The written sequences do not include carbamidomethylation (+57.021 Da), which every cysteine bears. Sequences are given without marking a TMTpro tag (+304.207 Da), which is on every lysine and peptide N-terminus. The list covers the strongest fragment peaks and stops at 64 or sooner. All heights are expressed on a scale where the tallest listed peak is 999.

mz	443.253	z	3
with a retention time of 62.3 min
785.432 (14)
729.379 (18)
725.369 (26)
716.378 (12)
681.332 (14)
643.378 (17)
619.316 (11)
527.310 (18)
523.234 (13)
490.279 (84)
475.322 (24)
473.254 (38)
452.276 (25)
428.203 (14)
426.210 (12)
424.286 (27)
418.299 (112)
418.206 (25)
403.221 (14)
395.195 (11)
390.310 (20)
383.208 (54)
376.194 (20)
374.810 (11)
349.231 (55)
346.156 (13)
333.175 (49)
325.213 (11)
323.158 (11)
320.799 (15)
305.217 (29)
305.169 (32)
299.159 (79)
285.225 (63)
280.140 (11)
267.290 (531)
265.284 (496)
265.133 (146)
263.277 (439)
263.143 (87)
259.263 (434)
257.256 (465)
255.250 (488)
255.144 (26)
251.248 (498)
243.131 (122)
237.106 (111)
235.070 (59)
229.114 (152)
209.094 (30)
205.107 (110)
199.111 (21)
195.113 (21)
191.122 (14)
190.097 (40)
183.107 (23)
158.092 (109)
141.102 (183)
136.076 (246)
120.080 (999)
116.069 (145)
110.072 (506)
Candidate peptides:
* IGHPEPAFR (fairly confident)
PTMs: only the fixed ones; Formula: C55[13C]7H95N15[15N]2O15; Monoisotopic mass: 1326.7369 Da; Share of listed intensity explained: 26%; Backbone bonds with an ion: 5 of 8; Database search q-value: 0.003; Protein: Mitochondrial intermediate peptidase (Mipep, G3H8R2); Residues: 132-140; Neutral mass: 1326.737 Da
Interpreted peaks:
110.072 immonium H
120.080 immonium F
158.092 y1-NH3
305.217 whole tag
376.194 y3-NH3
390.310 a1
395.195 internal-PEPA
418.299 b1
473.254 y4-NH3
475.322 b2
490.279 y4
619.316 y5
716.378 y6

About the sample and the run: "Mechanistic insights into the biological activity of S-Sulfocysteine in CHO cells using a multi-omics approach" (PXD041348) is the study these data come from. Species sampled: Cricetulus griseus. Experimental condition: run type: fraction series; strain: CHO-K1 GS; material: cells; extract: tryptic peptides, high pH reversed-phase fraction; fraction: fraction 3. The digesting enzyme was trypsin. The instrument in this experiment was timsTOF Pro.